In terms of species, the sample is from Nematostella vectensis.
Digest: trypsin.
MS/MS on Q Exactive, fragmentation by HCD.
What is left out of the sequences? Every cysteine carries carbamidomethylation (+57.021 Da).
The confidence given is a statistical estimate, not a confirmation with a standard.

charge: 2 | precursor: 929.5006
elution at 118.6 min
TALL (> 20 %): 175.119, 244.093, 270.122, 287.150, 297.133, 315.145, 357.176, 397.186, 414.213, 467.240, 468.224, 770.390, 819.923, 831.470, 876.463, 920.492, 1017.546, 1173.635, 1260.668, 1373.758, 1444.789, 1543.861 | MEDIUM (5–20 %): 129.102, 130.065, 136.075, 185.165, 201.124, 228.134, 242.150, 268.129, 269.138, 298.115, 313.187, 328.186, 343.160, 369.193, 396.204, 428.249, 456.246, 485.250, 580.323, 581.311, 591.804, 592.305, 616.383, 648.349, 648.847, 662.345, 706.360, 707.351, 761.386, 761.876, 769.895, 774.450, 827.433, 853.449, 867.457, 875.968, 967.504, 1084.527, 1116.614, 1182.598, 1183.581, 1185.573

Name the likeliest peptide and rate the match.
QWVALSGVWGGTTQLVR
Certainty: 0.99

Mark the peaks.
175.119 (y1) | 201.124 (int. LS) | 242.150 (int. QL) | 287.150 (a2) | 297.133 (b2-H2O) | 298.115 (b2-NH3) | 315.145 (b2) | 396.204 (b3-H2O) | 397.186 (b3-NH3) | 414.213 (b3) | 467.240 (b4-H2O) | 468.224 (b4-NH3) | 485.250 (b4) | 580.323 (b5-H2O) | 581.311 (b5-NH3) | 616.383 (y5) | 774.450 (y7) | 831.470 (y8) | 920.492 (p-H2O^2) | 1017.546 (y9) | 1116.614 (y10) | 1173.635 (y11) | 1260.668 (y12) | 1373.758 (y13) | 1444.789 (y14) | 1543.861 (y15)

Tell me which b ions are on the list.
b2, b3 and b4.

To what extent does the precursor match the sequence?
Calculated m/z: 929.5021; error: -1.7 ppm.

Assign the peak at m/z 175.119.
The signal at m/z 175.119 is annotated y1: the last residue (R), charge 1+.